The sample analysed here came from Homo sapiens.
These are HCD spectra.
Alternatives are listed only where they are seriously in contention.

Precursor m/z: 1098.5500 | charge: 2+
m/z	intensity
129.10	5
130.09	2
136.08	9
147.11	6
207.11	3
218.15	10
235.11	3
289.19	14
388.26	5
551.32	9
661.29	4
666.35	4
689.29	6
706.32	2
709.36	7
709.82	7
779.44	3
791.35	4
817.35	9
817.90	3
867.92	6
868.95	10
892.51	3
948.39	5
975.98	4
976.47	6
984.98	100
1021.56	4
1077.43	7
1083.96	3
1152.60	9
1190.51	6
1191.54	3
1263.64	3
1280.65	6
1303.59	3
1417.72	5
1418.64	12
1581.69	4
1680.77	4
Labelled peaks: y1-H2O at 129.10, y1-NH3 at 130.09, immonium Y at 136.08, y1 at 147.11, int. AY-CO at 207.11, y2 at 218.15, int. AY at 235.11, y3 at 289.19, y4 at 388.26, y5 at 551.32, y6 at 666.35, y12²⁺ at 709.36, y7 at 779.44, y15²⁺ at 867.92, y8 at 892.51, y17-H2O²⁺ at 975.98, y17-NH3²⁺ at 976.47, y17²⁺ at 984.98, y9 at 1021.56, y10 at 1152.60, y11-NH3 at 1263.64, y11 at 1280.65, y12 at 1417.72
Assignment: ARAYTSEHQMELLDYVAAK
P(correct): 90%
Modifications: none
Calculated mass: 2195.0681 Da
Precursor mass error: +7.9 ppm
Intensity explained: 71%
Bond coverage: 14 of 18
Organism: Homo sapiens
Stretches of unproven order: A1-R2, A3-Y4, T5-E7